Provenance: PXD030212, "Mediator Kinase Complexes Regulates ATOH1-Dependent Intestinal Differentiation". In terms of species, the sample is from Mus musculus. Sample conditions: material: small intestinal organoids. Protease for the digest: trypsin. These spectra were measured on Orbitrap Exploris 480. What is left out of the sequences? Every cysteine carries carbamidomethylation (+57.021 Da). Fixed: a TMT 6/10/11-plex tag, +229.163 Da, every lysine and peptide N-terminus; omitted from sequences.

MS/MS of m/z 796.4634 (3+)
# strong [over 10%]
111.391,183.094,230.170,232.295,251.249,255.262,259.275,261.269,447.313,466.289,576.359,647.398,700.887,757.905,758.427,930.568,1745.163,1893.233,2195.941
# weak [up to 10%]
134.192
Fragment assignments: 447.313 y2+ +AK, 576.359 y3+ +E, 647.398 y4+ +A, 930.568 b4+, 700.887 b9++, 757.905 b10++ +N, 230.170 whole tag
ID: LKDDPSQSANLLAEAK
Match probability: 0.90
Modified residues: only the fixed ones | Theoretical neutral mass: 2386.3676 Da | Share of listed intensity explained: 42% | Bonds covered: 6 of 15 | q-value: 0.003 | Organism: Staphylococcus aureus | Specificity: one end was not made by the enzyme | Stretches of unproven order: L1-D4, P5-A9, A15-K16